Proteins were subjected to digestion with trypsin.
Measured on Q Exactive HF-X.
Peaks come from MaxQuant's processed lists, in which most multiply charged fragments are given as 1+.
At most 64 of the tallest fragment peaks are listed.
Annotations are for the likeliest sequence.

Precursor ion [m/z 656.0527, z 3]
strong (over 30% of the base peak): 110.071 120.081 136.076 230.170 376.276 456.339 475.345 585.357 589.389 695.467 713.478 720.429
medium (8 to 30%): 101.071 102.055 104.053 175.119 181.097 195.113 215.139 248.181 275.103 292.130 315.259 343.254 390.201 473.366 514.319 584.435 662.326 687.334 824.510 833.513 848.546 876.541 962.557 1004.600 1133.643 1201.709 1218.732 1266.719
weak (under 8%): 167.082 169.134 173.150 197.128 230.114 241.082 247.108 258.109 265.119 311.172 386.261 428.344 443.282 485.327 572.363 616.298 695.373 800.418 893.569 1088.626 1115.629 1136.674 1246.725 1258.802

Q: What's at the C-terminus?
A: Lysine (K)

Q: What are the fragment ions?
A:
376.276: y1
475.345: y2
589.389: y3
720.429: y4
833.513: y5
962.557: y6
584.435: b3
713.478: b4
876.541: b5
1004.600: b6
1133.643: b7
1246.725: b8
572.363: y3-NH3
695.467: b4-H2O
1115.629: b7-H2O
848.546: a5
1218.732: a8
230.114: internal QE-CO
258.109: internal QE
292.130: internal YQ
101.071: imm(Q)
102.055: imm(E)
104.053: imm(M)
136.076: imm(Y)
230.170: cleaved tag

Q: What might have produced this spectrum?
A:
* LLK(tmt)EYQELMNVK(tmt) (firm)

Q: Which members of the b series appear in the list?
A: b3, b4, b5, b6, b7 and b8.